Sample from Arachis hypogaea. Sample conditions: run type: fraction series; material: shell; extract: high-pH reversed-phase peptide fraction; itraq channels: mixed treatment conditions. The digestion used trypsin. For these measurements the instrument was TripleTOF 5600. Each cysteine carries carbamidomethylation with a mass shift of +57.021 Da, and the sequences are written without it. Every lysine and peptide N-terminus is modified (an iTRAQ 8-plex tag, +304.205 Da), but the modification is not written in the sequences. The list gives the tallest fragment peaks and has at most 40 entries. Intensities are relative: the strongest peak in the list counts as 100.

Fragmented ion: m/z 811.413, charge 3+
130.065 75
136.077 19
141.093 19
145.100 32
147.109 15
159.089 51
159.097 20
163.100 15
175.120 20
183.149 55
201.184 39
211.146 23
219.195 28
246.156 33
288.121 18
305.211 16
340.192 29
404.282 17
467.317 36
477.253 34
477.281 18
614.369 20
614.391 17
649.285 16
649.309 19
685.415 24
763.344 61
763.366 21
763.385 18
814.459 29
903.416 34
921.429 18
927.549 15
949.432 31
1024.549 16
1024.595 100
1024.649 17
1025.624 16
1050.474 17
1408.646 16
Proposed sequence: no peptide assigned